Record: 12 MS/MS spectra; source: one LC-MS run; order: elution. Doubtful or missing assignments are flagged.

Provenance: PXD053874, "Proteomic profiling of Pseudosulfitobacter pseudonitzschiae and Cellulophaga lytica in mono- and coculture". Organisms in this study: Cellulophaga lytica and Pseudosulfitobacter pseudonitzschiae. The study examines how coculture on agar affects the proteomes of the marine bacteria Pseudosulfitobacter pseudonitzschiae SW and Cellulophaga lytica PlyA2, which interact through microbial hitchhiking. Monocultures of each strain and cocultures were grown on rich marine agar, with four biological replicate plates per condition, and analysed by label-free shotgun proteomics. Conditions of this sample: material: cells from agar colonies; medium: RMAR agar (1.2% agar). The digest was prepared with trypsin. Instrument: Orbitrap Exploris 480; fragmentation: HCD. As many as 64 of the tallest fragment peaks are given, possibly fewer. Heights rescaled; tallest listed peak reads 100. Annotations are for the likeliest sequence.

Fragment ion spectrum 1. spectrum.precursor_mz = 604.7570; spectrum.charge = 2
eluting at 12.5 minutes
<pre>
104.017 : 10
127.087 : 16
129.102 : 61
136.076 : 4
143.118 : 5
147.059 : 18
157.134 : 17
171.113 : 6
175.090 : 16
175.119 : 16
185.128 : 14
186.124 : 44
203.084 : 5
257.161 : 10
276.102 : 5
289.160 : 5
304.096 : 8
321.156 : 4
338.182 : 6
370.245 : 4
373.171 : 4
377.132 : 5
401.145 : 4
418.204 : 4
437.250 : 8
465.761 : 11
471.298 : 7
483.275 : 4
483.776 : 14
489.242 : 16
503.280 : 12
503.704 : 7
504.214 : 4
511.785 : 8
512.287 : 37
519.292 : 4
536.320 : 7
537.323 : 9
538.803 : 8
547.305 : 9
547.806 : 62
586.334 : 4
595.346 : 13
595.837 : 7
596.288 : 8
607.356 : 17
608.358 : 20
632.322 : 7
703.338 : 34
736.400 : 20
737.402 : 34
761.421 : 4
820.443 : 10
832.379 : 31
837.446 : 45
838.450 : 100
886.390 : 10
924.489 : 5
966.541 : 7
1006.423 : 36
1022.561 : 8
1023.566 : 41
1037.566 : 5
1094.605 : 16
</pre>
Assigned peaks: y1 +R 175.119, y2 +N 289.160, y3 +E 418.204, y4 +A 489.242, y6 +VD 703.338, y7 +E 832.379, y8 +C[+71.0371] 1006.423, b2 +AM 203.084, b3 +C[+71.0371] 377.132, a2 175.090
Possible identities:
#1 AMC[+71.0371]EVDAENR [0.90]
Species: Cellulophaga lytica

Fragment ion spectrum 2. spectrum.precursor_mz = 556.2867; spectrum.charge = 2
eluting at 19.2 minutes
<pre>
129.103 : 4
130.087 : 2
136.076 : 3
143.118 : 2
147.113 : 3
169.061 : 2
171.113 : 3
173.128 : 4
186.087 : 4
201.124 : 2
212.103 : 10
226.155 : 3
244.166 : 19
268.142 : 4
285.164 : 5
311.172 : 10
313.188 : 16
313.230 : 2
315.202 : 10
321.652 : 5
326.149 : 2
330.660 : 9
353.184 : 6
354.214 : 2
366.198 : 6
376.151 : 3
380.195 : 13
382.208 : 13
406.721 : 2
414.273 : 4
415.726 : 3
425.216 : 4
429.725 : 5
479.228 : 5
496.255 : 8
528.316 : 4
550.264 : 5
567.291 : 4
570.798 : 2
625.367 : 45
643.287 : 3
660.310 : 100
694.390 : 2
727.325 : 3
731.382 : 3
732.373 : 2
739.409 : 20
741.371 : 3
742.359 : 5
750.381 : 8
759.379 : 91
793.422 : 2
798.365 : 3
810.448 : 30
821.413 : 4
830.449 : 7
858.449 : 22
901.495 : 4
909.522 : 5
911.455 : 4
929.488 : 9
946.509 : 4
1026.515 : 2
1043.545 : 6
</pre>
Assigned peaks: y1 +K 147.113, y6 727.325, y7 +A 798.365, y8 +I 911.455, b2 +SL 201.124, y1-H2O 129.103, y1-NH3 130.087, b7-H2O 731.382, a2 173.128, Y immonium 136.076
Possible identities:
#1 SLIAYNSESK [0.90]
Share of listed intensity explained: 5%; Species: Cellulophaga lytica
Likely also present: QRPYDVVANPNVAPK [z=3] - y2 244.166, y3 315.202, y4 414.273, y5 528.316, y6 625.367, b5 660.310, y7 739.409, b6 759.379, y8 810.448, b7 858.449, y9 909.522, b8 929.488

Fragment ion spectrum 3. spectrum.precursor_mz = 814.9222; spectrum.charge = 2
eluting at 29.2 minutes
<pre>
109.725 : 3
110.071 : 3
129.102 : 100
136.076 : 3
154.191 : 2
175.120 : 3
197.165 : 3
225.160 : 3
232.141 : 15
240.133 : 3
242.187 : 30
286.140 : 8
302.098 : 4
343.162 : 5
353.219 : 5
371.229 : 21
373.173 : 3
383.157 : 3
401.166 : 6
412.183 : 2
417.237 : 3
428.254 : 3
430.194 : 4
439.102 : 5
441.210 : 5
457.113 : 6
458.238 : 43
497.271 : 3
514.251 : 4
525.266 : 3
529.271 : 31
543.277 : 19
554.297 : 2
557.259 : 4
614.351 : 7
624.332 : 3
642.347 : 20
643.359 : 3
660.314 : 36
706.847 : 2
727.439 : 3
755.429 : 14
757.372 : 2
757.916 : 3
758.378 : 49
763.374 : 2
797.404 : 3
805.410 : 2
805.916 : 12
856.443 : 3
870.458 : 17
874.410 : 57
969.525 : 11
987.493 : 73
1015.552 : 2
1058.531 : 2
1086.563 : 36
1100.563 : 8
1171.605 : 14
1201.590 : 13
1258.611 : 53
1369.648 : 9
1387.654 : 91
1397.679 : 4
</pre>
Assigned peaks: y1 +R 175.120, y2 +G 232.141, y4 +PE 458.238, y5 +A 529.271, y6 +M 660.314, y8 +DV 874.410, y9 +L 987.493, y10 +V 1086.563, y11 +D 1201.590, y12 +G 1258.611, y13 +E 1387.654, y14 2+ +K 758.378, b2 +LK 242.187, b3 +E 371.229, b4 +G 428.254, b5 +D 543.277, b6 +V 642.347, b7 +L 755.429, b8 +D 870.458, b9 +V 969.525, b10 +M 1100.563, b11 +A 1171.605, y4-NH3 441.210, y13-H2O 1369.648, b2-NH3 225.160, b3-H2O 353.219, b5-H2O 525.266, b6-H2O 624.332, a6 614.351, a7 727.439, parent-H2O 2+ 805.916, internal EGD 302.098, internal EGDV 401.166, internal KEGD 430.194
Possible identities:
#1 LKEGDVLDVMAPEGR [0.99]
Share of listed intensity explained: 79%; Species: Cellulophaga lytica

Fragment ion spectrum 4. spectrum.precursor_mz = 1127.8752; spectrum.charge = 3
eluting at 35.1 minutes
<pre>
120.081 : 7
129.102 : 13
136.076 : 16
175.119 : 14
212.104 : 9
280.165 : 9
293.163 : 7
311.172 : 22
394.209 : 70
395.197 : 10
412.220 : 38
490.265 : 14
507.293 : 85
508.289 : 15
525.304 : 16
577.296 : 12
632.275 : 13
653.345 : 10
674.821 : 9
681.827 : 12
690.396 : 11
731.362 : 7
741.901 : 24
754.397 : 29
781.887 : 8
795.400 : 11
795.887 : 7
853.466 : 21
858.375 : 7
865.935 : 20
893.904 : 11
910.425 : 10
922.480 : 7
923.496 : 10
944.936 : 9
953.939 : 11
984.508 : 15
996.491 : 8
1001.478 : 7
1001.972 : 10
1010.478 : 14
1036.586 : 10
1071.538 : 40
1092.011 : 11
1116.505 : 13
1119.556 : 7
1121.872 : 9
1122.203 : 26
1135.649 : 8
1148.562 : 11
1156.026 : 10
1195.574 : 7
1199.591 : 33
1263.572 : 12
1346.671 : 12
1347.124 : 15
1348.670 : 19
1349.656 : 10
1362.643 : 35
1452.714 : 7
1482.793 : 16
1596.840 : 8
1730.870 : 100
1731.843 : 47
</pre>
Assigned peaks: y1 +R 175.119, y5 653.345, y6 +T 754.397, y7 +V 853.466, y8 +M 984.508, y9 +S 1071.538, y10 +Q 1199.591, y11 +Y 1362.643, y11 2+ 681.827, y13 2+ +SL 781.887, b5 577.296, b6 +I 690.396, b12 2+ 674.821, b13 2+ +L 731.362, b14 2+ +E 795.887, b16 2+ +ND 910.425, b17 2+ +S 953.939, b18 2+ +L 1010.478, b19 2+ +Y 1092.011, b20 2+ +Q 1156.026, b17-H2O 2+ 944.936, b18-H2O 2+ 1001.478, b18-NH3 2+ 1001.972, a2 129.102, parent-H2O 3+ 1121.872, parent-NH3 3+ 1122.203, F immonium 120.081, Y immonium 136.076
Possible identities:
#1 VGYKEIGMDHFALENDSLYQSMVTNNLHR [0.99]
Share of listed intensity explained: 37%; Species: Cellulophaga lytica

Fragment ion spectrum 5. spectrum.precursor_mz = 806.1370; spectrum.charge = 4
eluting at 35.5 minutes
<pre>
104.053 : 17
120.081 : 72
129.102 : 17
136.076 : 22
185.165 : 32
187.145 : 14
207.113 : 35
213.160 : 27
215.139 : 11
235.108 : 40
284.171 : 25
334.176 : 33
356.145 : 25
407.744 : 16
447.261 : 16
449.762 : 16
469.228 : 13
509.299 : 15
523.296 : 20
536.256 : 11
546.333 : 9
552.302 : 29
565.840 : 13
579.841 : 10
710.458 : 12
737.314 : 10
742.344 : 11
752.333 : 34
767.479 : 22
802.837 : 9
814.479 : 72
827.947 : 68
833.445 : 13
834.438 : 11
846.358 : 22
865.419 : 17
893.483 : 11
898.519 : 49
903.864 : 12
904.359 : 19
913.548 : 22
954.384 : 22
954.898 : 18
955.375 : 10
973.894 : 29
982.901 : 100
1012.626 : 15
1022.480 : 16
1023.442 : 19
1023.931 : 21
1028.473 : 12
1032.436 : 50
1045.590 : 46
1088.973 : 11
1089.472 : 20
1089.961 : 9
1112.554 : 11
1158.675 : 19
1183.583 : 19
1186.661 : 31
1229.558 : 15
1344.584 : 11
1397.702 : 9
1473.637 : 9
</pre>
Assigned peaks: y2 +HK 284.171, y4 +HD 536.256, y6 +SE 752.333, y7 +I 865.419, y8 +Y 1028.473, y10 +SN 1229.558, y11 +D 1344.584, y12 +E 1473.637, y12 2+ 737.314, y13 2+ +M 802.837, y14 2+ +S 846.358, y15 2+ +D 903.864, y16 2+ +T 954.384, y17 2+ +G 982.901, y18 2+ +V 1032.436, y19 2+ +L 1088.973, b2 +VL 213.160, b7 710.458, b8 +G 767.479, b9 +M 898.519, b9 2+ 449.762, b10 +F 1045.590, b10 2+ 523.296, b11 +L 1158.675, b11 2+ 579.841, y1-H2O 129.102, y17-H2O 2+ 973.894, y18-H2O 2+ 1023.442, y18-NH3 2+ 1023.931, a2 185.165, M immonium 104.053, F immonium 120.081, Y immonium 136.076, y15 2+ M+1 904.359, y19 2+ M+1 1089.472
Possible identities:
#1 VLGKQALGMFLVGTDSMEDSNYISEHDHK [0.99]
Share of listed intensity explained: 58%; Species: Cellulophaga lytica

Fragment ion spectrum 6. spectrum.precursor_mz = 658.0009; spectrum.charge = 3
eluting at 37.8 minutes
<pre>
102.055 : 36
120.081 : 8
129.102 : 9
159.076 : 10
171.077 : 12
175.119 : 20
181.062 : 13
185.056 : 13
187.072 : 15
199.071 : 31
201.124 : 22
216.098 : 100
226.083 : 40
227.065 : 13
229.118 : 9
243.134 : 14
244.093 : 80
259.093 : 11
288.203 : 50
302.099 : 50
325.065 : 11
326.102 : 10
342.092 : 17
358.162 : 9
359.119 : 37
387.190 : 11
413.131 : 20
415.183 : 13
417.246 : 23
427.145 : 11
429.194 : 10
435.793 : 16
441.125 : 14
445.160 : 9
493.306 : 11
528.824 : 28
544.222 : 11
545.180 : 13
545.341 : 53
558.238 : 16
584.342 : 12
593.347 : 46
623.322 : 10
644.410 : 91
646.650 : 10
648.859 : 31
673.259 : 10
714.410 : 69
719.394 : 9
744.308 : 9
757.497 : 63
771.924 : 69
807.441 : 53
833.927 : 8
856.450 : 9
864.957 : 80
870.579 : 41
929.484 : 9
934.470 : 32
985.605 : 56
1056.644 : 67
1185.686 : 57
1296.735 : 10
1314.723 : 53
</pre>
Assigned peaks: y1 +R 175.119, y2 +I 288.203, y3 +E 417.246, y4 +K 545.341, y5 +V 644.410, y6 +I 757.497, y7 +L 870.579, y7 2+ 435.793, y8 +D 985.605, y8 2+ 493.306, y9 +A 1056.644, y9 2+ 528.824, y10 +E 1185.686, y10 2+ 593.347, y11 +E 1314.723, y12 2+ +I 714.410, y13 2+ +D 771.924, y14 2+ +A 807.441, y15 2+ +D 864.957, y16 2+ +E 929.484, b2 +NE 244.093, b3 +D 359.119, b5 +AD 545.180, y10-H2O 2+ 584.342, y11-H2O 2+ 648.859, y15-NH3 2+ 856.450, b2-H2O 226.083, b2-NH3 227.065, b3-NH3 342.092, b4-NH3 413.131, a2 216.098, internal DA-CO 159.076, internal DA 187.072, internal DI-CO 201.124, internal DI 229.118, internal IE 243.134, internal EE 259.093, internal DAD 302.099, internal DIE 358.162, internal DADI 415.183, internal EEAD 445.160, E immonium 102.055
Possible identities:
#1 NEDADIEEADLIVKEIR [0.99]
Share of listed intensity explained: 85%; Species: Cellulophaga lytica

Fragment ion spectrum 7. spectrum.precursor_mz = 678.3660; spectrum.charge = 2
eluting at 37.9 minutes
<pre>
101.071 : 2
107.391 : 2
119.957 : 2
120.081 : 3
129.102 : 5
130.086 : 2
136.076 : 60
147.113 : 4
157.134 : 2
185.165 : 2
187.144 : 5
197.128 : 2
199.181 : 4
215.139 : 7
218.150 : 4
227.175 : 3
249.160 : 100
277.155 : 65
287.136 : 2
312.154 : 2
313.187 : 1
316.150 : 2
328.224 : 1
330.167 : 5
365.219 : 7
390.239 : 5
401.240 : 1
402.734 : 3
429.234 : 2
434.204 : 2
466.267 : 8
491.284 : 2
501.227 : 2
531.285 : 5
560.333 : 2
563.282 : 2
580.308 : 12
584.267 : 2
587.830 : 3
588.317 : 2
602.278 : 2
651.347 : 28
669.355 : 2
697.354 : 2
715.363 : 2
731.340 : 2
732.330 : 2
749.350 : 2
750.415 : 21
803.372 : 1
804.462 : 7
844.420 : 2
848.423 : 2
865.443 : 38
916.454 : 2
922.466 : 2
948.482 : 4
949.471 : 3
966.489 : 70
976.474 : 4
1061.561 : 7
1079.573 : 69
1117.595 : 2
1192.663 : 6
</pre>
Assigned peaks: y1 +K 147.113, y2 +A 218.150, y3 +F 365.219, y4 +T 466.267, y5 +N 580.308, y6 +A 651.347, y7 +V 750.415, y8 +D 865.443, y9 +T 966.489, y10 +L 1079.573, y11 +L 1192.663, b2 +YL 277.155, b3 +L 390.239, b4 +T 491.284, y1-H2O 129.102, y1-NH3 130.086, y5-NH3 563.282, y8-NH3 848.423, y9-H2O 948.482, y9-NH3 949.471, y10-H2O 1061.561, y10-H2O 2+ 531.285, y11-H2O 2+ 587.830, y11-NH3 2+ 588.317, a2 249.160, parent-H2O 2+ 669.355, internal LT-CO 187.144, internal LT-H2O 197.128, internal LL-CO 199.181, internal LT 215.139, internal LL 227.175, internal ANT 287.136, internal LTD-H2O 312.154, internal TDV 316.150, internal LLT 328.224, internal LTD 330.167, internal LTDV 429.234, internal ANTF 434.204, F immonium 120.081, Y immonium 136.076
Possible identities:
#1 YLLTDVANTFAK [0.99]
Share of listed intensity explained: 92%; Species: Cellulophaga lytica

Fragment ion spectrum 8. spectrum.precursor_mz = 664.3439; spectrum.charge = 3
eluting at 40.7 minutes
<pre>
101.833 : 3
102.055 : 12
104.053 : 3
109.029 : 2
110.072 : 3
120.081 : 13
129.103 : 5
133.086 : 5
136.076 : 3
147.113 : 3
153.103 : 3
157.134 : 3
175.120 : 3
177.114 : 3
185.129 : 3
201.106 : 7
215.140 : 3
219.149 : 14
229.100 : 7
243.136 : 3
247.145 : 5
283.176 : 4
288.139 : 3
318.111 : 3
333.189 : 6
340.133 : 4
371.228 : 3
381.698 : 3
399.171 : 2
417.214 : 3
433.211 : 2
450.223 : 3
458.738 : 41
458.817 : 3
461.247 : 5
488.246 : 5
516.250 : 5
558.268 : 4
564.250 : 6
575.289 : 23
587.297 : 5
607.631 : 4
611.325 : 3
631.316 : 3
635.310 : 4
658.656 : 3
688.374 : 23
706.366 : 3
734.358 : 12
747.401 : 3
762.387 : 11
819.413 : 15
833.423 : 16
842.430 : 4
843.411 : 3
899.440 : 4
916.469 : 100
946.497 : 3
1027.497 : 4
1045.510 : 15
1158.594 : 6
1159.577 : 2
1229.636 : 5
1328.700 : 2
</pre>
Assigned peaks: y1 +R 175.120, y3 +GT 333.189, y4 +Q 461.247, y5 +N 575.289, y6 +I 688.374, y7 +M 819.413, y8 +P 916.469, y8 2+ 458.738, y9 +E 1045.510, y10 +I 1158.594, y11 +A 1229.636, y12 +V 1328.700, b2 +FV 247.145, b4 +EG 433.211, b5 +M 564.250, b7 +VV 762.387, b8 +A 833.423, y5-NH3 558.268, y8-NH3 899.440, y8-NH3 2+ 450.223, y9-H2O 1027.497, a2 219.149, internal AI-CO 157.134, internal AI 185.129, internal PM-CO 201.106, internal IE-CO 215.140, internal PM 229.100, internal IE 243.136, internal GMV 288.139, internal EGM 318.111, E immonium 102.055, M immonium 104.053, F immonium 120.081
Possible identities:
#1 FVEGMVVAIEPMINQGTR [0.99]
Share of listed intensity explained: 77%; Species: Cellulophaga lytica

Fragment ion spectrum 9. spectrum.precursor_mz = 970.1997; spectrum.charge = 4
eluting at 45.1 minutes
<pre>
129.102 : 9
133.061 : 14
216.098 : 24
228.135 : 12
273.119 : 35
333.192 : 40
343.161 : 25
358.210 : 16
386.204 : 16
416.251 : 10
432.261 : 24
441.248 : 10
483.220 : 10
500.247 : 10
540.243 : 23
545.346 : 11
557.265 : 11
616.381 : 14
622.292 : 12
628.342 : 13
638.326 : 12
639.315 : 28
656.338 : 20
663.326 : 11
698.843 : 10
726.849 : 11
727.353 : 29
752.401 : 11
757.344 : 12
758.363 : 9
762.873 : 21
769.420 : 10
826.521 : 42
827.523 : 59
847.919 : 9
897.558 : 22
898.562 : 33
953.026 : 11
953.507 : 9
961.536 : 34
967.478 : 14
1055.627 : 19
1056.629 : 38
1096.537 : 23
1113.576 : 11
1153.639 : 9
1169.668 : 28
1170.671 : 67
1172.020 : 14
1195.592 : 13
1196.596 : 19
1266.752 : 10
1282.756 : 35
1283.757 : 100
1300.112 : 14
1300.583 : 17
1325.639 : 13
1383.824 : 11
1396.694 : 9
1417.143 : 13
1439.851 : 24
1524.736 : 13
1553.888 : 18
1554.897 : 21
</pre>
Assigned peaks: y24 2+ 1417.143, b2 +IN 228.135, b3 +D 343.161, b22 2+ 1300.583, y1-H2O 129.102
Possible identities:
#1 INDVDFNNLSFGSIYMDHMLVC[+71.0371]DYKNGAWEAPK [0.60]

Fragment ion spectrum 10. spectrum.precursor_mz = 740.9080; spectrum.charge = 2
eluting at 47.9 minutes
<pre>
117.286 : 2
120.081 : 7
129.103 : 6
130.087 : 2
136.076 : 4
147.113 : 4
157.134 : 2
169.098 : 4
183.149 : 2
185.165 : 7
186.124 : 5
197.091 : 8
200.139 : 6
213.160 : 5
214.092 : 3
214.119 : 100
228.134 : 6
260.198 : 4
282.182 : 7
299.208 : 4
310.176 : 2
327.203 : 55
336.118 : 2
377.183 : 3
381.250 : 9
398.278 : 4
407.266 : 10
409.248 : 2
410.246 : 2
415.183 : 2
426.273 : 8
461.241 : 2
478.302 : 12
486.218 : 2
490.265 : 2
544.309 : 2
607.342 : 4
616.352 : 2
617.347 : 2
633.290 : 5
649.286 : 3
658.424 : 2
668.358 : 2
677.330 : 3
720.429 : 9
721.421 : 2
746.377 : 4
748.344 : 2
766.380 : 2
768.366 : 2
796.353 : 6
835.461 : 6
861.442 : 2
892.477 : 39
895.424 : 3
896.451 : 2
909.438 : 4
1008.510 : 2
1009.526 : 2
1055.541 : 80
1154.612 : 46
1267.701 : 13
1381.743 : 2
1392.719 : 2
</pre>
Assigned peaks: y1 +K 147.113, y2 +L 260.198, y3 +F 407.266, y4 +A 478.302, y5 +E 607.342, y6 +L 720.429, y7 +D 835.461, y8 +G 892.477, y9 +Y 1055.541, y10 +V 1154.612, y11 +I 1267.701, y12 +N 1381.743, b2 +VN 214.119, b3 +I 327.203, b4 +V 426.273, y1-H2O 129.103, y1-NH3 130.087, b2-NH3 197.091, b3-NH3 310.176, b4-NH3 409.248, a2 186.124, a3 299.208, a4 398.278, internal IV-CO 185.165, internal NI-CO 200.139, internal IV 213.160, internal NI 228.134, internal YGD 336.118, internal GDLE 415.183, internal LEAF 461.241, internal NIVY 490.265, F immonium 120.081, Y immonium 136.076
Possible identities:
#1 VNIVYGDLEAFLK [0.99]
Share of listed intensity explained: 84%; Species: Cellulophaga lytica

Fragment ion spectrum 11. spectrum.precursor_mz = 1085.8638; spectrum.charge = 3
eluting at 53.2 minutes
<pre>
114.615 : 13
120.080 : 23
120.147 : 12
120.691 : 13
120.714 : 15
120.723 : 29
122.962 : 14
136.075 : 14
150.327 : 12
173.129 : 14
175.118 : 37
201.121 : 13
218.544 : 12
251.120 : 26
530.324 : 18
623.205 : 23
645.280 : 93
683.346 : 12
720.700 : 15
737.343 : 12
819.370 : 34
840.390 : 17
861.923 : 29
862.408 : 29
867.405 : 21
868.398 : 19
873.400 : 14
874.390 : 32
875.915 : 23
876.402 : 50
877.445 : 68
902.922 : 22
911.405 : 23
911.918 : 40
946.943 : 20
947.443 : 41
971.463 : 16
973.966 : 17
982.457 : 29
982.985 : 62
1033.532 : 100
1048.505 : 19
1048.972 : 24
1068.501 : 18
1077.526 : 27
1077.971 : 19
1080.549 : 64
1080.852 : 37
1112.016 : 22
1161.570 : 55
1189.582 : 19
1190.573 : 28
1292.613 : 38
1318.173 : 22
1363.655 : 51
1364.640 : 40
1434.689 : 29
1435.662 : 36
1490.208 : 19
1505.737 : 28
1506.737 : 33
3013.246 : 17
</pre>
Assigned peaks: y1 +R 175.118, y4 +IIE 530.324, y7 +SME 877.445, y9 +GV 1033.532, y10 +Q 1161.570, y11 +M 1292.613, y12 +A 1363.655, y13 +A 1434.689, y14 +A 1505.737, b5 623.205, b13 2+ 819.370, b14 2+ +I 875.915, b16 2+ +AA 946.943, b17 2+ +A 982.457, b19 2+ +MQ 1112.016, b14-NH3 2+ 867.405, b15-NH3 2+ 902.922, b17-NH3 2+ 973.966, a2 251.120, F immonium 120.080, b16 2+ M+1 947.443, y14 M+1 1506.737
Possible identities:
#1 MFNDDQKNRLFNNIAAAMQGVSMEIIER [0.90]
Share of listed intensity explained: 43%; Species: Cellulophaga lytica

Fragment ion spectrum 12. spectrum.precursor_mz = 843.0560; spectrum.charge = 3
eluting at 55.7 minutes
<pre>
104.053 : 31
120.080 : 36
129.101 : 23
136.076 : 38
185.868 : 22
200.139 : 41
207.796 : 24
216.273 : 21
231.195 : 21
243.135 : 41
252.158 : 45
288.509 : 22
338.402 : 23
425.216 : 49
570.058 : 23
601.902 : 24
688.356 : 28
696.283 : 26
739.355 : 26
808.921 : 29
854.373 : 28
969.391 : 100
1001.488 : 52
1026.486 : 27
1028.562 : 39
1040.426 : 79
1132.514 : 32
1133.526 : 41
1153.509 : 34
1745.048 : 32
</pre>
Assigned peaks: y3 +YSR 425.216, y7 854.373, y8 +D 969.391, y9 +A 1040.426, y10 +L 1153.509, b10 1001.488, b11 +M 1132.514, a2 129.101, internal EI 243.135, M immonium 104.053, Y immonium 136.076, b11 M+1 1133.526
Possible identities:
#1 VGVASEIETDMLELADDANEYSR [0.90]
Share of listed intensity explained: 52%; Species: Cellulophaga lytica